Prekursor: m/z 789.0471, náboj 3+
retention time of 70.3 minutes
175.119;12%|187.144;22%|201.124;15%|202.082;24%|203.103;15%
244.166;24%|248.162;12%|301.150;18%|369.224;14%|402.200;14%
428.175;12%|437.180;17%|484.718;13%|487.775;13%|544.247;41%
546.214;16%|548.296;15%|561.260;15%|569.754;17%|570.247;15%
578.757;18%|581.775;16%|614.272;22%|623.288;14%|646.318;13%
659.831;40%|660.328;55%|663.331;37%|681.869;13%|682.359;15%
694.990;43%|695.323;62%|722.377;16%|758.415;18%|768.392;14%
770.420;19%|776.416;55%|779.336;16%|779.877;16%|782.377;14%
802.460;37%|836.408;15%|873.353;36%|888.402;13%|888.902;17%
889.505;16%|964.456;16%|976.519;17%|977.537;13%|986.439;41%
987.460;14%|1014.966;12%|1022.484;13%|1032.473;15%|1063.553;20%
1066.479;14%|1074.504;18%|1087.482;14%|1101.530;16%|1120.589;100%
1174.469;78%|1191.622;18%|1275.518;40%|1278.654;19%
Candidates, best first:
1. NRC[+57.0215]DPETITSAGSSLLDSNVTK (99%)
Mods: carbamidomethylation on C3
Formula: C95H161N29O39S
Theoretical neutral mass: 2364.1227 Da
Explained intensity: 41%
Protein's organism: Homo sapiens
Labelled peaks:
y2 +TK 248.162
y5 +SNV 548.296
y6 +D 663.331
y7 +L 776.416
y8 +L 889.505
y9 +S 976.519
y10 +S 1063.553
y11 +G 1120.589
y12 +A 1191.622
y13 +S 1278.654
b4 546.214
b7 +PET 873.353
b7 2+ 437.180
b8 +I 986.439
b9 +T 1087.482
b9 2+ 544.247
b11 2+ +SA 623.288
y7-H2O 758.415
b7-H2O 2+ 428.175
b8-H2O 2+ 484.718
b10-H2O 2+ 578.757
b11-H2O 2+ 614.272
SNV internal 301.150
SNVT internal 402.200

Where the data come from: The biological source of the sample is Homo sapiens. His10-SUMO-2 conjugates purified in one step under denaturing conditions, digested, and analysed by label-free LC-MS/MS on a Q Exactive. Experimental condition: strain: U2OS; treatment: untreated; time: 0 h; extract: His10-SUMO-2 conjugate purification (denaturing). Peptides were produced with trypsin as the protease. Precursor fragmentation: HCD.